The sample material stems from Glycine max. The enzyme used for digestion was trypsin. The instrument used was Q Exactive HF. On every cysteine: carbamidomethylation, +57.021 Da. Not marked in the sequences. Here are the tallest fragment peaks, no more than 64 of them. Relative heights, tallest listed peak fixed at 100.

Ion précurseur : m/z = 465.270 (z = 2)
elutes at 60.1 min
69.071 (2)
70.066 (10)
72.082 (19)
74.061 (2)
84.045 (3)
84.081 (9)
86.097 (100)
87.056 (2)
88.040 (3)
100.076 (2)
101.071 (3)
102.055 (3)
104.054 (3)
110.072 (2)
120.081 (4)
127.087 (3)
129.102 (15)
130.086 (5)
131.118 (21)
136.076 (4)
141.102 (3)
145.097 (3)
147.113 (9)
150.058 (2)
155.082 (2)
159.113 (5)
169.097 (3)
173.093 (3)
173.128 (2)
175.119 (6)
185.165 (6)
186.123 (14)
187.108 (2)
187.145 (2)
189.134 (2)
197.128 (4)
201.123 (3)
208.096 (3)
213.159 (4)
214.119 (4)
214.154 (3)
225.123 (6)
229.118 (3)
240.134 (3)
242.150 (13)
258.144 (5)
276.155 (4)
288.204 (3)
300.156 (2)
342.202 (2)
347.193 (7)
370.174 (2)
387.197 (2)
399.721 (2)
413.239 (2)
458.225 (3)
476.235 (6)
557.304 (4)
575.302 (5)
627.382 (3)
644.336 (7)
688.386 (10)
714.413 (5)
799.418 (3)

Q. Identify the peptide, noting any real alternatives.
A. LQLVEAEK
Conf.: 99%

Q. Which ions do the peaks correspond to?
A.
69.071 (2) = unknown
70.066 (10) = unknown
72.082 (19) = imm. V
74.061 (2) = unknown
84.045 (3) = imm. E-H2O
84.081 (9) = imm. K-NH3
86.097 (100) = imm. L/I
87.056 (2) = unknown
88.040 (3) = unknown
100.076 (2) = unknown
101.071 (3) = imm. Q
102.055 (3) = imm. E
104.054 (3) = unknown
110.072 (2) = unknown
120.081 (4) = unknown
127.087 (3) = unknown
129.102 (15) = y1-H2O
130.086 (5) = y1-NH3
131.118 (21) = unknown
136.076 (4) = unknown
141.102 (3) = unknown
145.097 (3) = unknown
147.113 (9) = y1
150.058 (2) = unknown
155.082 (2) = unknown
159.113 (5) = unknown
169.097 (3) = unknown
173.093 (3) = unknown
173.128 (2) = unknown
175.119 (6) = unknown
185.165 (6) = internal LV-CO
186.123 (14) = unknown
187.108 (2) = unknown
187.145 (2) = unknown
189.134 (2) = unknown
197.128 (4) = unknown
201.123 (3) = internal VE-CO
208.096 (3) = unknown
213.159 (4) = internal LV
214.119 (4) = unknown
214.154 (3) = a2
225.123 (6) = b2-NH3
229.118 (3) = internal VE
240.134 (3) = unknown
242.150 (13) = b2
258.144 (5) = y2-H2O
276.155 (4) = y2
288.204 (3) = unknown
300.156 (2) = internal VEA
342.202 (2) = internal LVE
347.193 (7) = y3
370.174 (2) = unknown
387.197 (2) = unknown
399.721 (2) = y7-H2O^2
413.239 (2) = internal LVEA
458.225 (3) = y4-H2O
476.235 (6) = y4
557.304 (4) = unknown
575.302 (5) = y5
627.382 (3) = unknown
644.336 (7) = unknown
688.386 (10) = y6
714.413 (5) = unknown
799.418 (3) = y7-NH3

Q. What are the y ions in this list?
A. y1, y2, y3, y4, y5 and y6.

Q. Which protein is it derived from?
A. V-type proton ATPase subunit E (LOC106794127, I1KPH7), residues 41 to 48; it is shared, with other genes numbering 1.